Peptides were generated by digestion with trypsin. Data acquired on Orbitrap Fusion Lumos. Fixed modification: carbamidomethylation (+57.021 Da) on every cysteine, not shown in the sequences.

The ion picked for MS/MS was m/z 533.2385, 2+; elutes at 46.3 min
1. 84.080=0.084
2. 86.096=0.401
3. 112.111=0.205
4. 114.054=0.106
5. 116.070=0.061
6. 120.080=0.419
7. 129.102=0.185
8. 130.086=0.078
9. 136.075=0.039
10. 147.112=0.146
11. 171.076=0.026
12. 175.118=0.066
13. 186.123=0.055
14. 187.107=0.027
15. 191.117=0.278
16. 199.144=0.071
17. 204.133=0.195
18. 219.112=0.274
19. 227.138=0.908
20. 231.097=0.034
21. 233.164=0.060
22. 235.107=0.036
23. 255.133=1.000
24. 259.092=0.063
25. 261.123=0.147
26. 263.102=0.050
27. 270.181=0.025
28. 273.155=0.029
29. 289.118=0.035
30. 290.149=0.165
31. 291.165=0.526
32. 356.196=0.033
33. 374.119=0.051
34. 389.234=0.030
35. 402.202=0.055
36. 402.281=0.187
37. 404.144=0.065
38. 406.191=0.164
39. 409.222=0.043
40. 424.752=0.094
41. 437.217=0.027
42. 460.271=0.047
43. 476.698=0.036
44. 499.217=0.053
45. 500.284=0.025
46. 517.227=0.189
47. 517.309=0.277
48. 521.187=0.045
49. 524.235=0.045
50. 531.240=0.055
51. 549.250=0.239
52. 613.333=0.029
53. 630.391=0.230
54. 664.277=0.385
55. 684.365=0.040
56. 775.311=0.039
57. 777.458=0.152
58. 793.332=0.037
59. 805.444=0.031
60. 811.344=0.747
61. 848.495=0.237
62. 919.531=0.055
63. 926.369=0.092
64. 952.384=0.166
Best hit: [+26.0157]-LDFDDETGK
Probability: 0.55
Not ruled out: [+26.0157]-LFDDDETGK (confidence 0.20)
The order of two neighbouring residues is in doubt.
Precursor neutral mass: 1064.462 Da
Peak assignments (first sequence): 147.112 is y1, 204.133 is y2, 549.250 is y5, 664.277 is y6, 811.344 is y7, 926.369 is y8, 255.133 is b2, 402.202 is b3, 517.227 is b4, 129.102 is y1-H2O, 130.086 is y1-NH3, 186.123 is y2-H2O, 187.107 is y2-NH3, 531.240 is y5-H2O, 793.332 is y7-H2O, 499.217 is b4-H2O, 112.111 is a1, 227.138 is a2, 524.235 is precursor-H2O++, 231.097 is internal ET, 235.107 is internal DF-CO, 263.102 is internal DF, 84.080 is immonium K-NH3, 86.096 is immonium L/I, 120.080 is immonium F